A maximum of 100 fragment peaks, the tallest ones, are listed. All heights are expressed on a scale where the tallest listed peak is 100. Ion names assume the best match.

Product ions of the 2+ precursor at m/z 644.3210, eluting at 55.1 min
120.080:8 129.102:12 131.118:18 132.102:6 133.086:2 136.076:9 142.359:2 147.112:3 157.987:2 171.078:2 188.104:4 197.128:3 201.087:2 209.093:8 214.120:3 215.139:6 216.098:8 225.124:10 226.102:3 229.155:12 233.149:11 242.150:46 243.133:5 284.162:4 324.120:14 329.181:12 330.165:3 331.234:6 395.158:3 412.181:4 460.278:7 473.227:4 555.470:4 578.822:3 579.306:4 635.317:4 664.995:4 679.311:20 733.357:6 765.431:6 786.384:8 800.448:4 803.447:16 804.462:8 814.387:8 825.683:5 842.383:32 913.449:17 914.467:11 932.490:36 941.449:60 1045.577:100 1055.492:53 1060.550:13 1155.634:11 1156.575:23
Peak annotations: 941.45 (b8), 1055.49 (b9), 842.38 (b7), 679.31 (b6), 913.45 (a8), 324.12 (b3), 329.18 (y3-H2O), 233.15 (y2), 136.08 (Imm-Y), 814.39 (a7), 209.09 (b2), 215.14 (y2-H2O), 765.43 (y6), 132.10 (y1), 635.32 (precursor-H2O^2+), 412.18 (internal-PDAQ), 395.16 (b4), 330.17 (y3-NH3)
Match: (pyro)-QPDAQRYVNTL
Confidence in the match: very high, 99%
Next best: none close
Chemical formula: C56H86N16O19; Mass error: +1.5 ppm; Explained intensity: 40%; Cleavages seen: 9 of 10; From protein: Importin-13 (IPO13, O94829); Neutral mass: 1286.627 Da

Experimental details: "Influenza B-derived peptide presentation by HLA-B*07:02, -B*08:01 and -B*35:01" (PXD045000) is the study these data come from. The sample comes from Homo sapiens. The sample: strain: C1R.B*07:02; material: B-lymphoblastoid cells; genotype: transfected with HLA-B*07:02; treatment: uninfected; extract: HLA class I peptides immunopurified with W6/32 antibody; fraction: pool 4. No protease step here; the peptides were measured undigested. Spectrometer: Q Exactive.